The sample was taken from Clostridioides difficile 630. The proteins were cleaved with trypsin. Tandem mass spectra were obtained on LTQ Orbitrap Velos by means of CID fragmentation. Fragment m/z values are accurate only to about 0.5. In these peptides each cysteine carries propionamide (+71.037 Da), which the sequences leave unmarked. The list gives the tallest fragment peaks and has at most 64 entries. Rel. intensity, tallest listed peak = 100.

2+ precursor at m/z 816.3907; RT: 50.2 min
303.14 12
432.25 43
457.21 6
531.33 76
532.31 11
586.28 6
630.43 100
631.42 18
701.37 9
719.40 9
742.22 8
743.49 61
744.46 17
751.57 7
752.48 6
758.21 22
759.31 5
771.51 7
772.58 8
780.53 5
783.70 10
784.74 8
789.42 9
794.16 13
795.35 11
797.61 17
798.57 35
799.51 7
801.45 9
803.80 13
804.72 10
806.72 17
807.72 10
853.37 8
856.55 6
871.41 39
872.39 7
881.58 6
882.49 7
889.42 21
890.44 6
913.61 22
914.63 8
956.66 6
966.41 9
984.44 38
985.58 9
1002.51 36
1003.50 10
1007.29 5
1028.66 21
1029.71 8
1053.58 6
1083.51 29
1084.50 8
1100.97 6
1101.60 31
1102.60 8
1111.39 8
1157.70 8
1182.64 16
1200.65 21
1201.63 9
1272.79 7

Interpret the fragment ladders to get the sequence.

Precursor at m/z 816.3907 and 2+, hence neutral mass 1630.767 Da.

y series read C-terminus first; origin at water plus a proton (19.018):
y2 303.14: +284.12 = possibly F + H, or H + M(+15.99), or K/Q + R
y3 432.25: +129.11 = E
y4 531.33: +99.08 = V
y5 630.43: +99.10 = V
y6 743.49: +113.06 = L/I
y7 856.55: +113.06 = L/I
y8 913.61: +57.06 = G
y9 1028.66: +115.05 = D
y10 1157.70: +129.04 = E
y11 1272.79: +115.09 = D
From the last y ion to the intact peptide (MH+): 358.98 = a stretch that the mass alone does not identify

b series, N-terminal residue first, counted from a proton (1.007):
b? 719.40: +718.39 = a stretch that the mass alone does not identify
b? 889.42: +170.02 = possibly A + V, or G + L/I
b? 1002.51: +113.09 = L/I
b? 1101.60: +99.09 = V
b? 1200.65: +99.05 = V
From the final b ion to the whole peptide (MH+ minus water): 413.11 = a stretch that the mass alone does not identify

What the steps support is <358.98>DEDGLLVVE<284.12>; they leave the rest open. I and L are not distinguished.

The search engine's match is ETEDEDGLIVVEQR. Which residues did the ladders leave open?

The gap of 358.98 is ETE, calculated 359.133.
The gap of 284.12 is QR, calculated 284.160.
The peptide's calculated mass is 1630.769 Da.

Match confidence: almost certain
Annotation: y(2) (303.14) | y(3) (432.25) | b(4)-H2O (457.21) | y(4) (531.33) | y(4) 13C (532.31) | b(5)-H2O (586.28) | y(5) (630.43) | y(5) 13C (631.42) | b(6)-H2O or y(12)^2 (701.37) | b(6) (719.40) | y(6) (743.49) | y(6) 13C (744.46) | b(7)-H2O (758.21) | y(7) (856.55) | b(8)-H2O (871.41) | b(8) (889.42) | b(8) 13C (890.44) | y(8) (913.61) | y(8) 13C (914.63) | b(9)-H2O (984.44) | b(9)-H2O 13C (985.58) | b(9) (1002.51) | b(9) 13C (1003.50) | y(9) (1028.66) | y(9) 13C (1029.71) | b(10)-H2O (1083.51) | b(10)-H2O 13C (1084.50) | b(10) (1101.60) | b(10) 13C (1102.60) | y(10) (1157.70) | b(11)-H2O (1182.64) | b(11) (1200.65) | b(11) 13C (1201.63) | y(11) (1272.79)